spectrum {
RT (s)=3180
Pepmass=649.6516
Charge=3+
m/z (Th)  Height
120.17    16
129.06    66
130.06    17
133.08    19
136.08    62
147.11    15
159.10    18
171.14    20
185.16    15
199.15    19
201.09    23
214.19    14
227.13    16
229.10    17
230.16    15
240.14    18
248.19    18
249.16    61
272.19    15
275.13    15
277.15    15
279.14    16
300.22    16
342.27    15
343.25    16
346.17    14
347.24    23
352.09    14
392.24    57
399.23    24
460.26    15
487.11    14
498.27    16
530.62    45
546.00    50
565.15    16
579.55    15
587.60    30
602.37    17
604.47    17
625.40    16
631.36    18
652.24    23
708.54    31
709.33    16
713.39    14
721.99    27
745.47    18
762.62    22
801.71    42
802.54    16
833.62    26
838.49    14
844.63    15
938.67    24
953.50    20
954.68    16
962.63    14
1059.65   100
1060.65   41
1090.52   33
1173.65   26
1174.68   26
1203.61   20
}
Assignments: y1 at 147.11, y2 at 248.19, y3 at 347.24, y5 at 625.40, y7 at 838.49, y8 at 953.50, y9 at 1090.52, y9++ at 546.00, y10 at 1203.61, y10++ at 602.37, y12++ at 708.54, y13++ at 801.71, y16++ at 938.67, b2 at 129.06, b4 at 346.17, immonium Y at 136.08, immonium W at 159.10
Call: AGGC(cam)WLVIHDNVYDVTK
Posterior probability: 0.99
Modified residues: carbamidomethylation on C4
Formula: C87H131N23O26S
Error: -1.4 ppm
Matched intensity: 31%
Bonds covered: 12 of 16
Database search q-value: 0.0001
Neutral mass: 1945.933 Da

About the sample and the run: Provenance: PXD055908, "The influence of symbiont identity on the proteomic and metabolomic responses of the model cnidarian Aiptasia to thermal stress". The sample was obtained from Exaiptasia diaphana. The sample: material: host tissue fraction (symbionts removed). The proteins were cleaved with trypsin. Recorded with HCD fragmentation (instrument: Orbitrap Fusion Lumos). Fragment tolerance: 0.5 m/z.